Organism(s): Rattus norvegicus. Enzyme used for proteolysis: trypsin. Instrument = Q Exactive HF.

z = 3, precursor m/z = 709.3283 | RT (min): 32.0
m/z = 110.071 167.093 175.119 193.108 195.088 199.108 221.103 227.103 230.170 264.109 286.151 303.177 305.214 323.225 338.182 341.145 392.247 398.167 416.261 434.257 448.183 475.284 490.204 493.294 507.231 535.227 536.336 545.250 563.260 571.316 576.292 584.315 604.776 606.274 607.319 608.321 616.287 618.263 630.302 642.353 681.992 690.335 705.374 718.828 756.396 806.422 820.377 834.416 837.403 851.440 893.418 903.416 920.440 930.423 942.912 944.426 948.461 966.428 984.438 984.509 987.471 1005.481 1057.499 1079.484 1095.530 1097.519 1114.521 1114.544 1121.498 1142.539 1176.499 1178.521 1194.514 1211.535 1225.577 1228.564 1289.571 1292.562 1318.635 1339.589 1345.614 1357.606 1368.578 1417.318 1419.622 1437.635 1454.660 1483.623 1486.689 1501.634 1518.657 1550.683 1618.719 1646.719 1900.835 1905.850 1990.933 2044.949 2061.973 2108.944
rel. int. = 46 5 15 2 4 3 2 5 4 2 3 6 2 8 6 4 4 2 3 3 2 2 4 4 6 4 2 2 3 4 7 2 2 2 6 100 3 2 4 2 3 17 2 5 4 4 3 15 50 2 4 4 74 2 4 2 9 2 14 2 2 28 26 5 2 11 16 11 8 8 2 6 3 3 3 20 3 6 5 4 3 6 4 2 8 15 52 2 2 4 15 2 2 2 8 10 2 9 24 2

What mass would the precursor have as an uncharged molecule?
From (m/z − 1.00728) × 3 we get 2124.963 Da.

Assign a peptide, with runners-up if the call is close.
[+304.2071]-STDPENGHM[+15.9949]FNC[+57.0215]IQR [0.99]

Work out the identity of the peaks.
110.071: imm(H)
167.093: internal GH-28
175.119: y1
195.088: internal GH
199.108: internal PE-28
227.103: internal PE
286.151: y2-17
303.177: y2
305.214: whole tag
341.145: internal PEN
392.247: b1
398.167: internal PENG
416.261: y3
475.284: b2-18
493.294: b2
535.227: internal PENGH
563.260: b8-17(2+)
576.292: y4
608.321: b3
690.335: y5
705.374: b4
718.828: b10(2+)
806.422: a5
820.377: y6-17
834.416: b5
837.403: y6
920.440: y7-64
948.461: b6
984.438: y7
987.471: b7-18
1005.481: b7
1057.499: y8-64
1114.521: y9-64
1114.544: a8
1121.498: y8
1142.539: b8
1178.521: y9
1225.577: b9-64
1228.564: y10-64
1289.571: b9
1292.562: y10
1357.606: y11-64
1419.622: b10-17
1454.660: y12-64
1486.689: b11-64
1501.634: y12-17
1518.657: y12
1550.683: b11
1646.719: b12-64

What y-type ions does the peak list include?
y1, y2, y3, y4, y5, y6, y7, y8, y9, y10 and y12.

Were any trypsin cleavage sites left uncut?
No, none.